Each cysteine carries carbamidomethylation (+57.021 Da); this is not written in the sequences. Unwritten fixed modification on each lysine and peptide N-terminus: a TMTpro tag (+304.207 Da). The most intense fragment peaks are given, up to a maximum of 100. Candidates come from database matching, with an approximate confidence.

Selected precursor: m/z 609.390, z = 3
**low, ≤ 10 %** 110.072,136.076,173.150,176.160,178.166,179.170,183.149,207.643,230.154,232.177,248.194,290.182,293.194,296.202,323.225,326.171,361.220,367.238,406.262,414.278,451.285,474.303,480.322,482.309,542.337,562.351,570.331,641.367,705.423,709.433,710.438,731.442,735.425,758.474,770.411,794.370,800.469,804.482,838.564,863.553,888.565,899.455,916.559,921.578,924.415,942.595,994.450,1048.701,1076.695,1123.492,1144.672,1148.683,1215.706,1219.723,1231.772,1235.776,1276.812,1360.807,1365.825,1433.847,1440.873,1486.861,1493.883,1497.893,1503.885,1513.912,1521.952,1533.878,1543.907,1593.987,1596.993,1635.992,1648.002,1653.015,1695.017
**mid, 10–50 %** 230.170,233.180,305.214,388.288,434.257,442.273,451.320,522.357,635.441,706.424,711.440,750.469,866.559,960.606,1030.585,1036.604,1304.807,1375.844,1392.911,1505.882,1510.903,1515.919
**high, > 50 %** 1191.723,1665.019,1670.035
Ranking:
1) EKPIDIAK	99%
Modifications: only the fixed ones
Monoisotopic mass: 1825.1495 Da
Matched intensity: 37%
Cleavages seen: 7 of 7
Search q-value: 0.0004
Protein: Neurofilament heavy polypeptide-like (LOC112540236, A0A9F5IHF1)
Taxon: Python bivittatus
Measured neutral mass: 1825.148 Da
Order taken from the database: none
Ion assignments: b5 at 1191.723 | y2 at 522.357 | y3 at 635.441 | y6 at 960.606 | y1 at 451.320 | b2 at 866.559 | b1 at 434.257 | cleaved tag at 305.214 | y4 at 750.469 | b6 at 1304.807 | b7 at 1375.844 | y7 at 1392.911 | a2 at 838.564 | a4 at 1048.701 | b4 at 1076.695 | int PID at 326.171 | a1 at 406.262 | int KPID at 758.474 | y5 at 863.553 | y6-H2O at 942.595 | b3++ at 482.309 | a6 at 1276.812

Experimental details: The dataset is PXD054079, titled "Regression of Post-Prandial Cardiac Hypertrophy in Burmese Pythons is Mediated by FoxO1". The sample comes from Python bivittatus. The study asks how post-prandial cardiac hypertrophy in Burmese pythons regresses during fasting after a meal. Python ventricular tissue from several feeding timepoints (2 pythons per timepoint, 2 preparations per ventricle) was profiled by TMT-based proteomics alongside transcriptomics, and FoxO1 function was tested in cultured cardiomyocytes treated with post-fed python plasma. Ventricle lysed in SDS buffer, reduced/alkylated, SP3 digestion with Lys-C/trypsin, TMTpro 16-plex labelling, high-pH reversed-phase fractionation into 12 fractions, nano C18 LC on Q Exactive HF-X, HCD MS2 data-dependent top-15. The sample: material: heart ventricle tissue; mixed: pooled feeding timepoints (TMT multiplex). Protein cleavage by trypsin. Measurements were performed with Q Exactive HF-X as the instrument. Where isotope peaks gave a fragment's charge, it was converted to its singly charged m/z.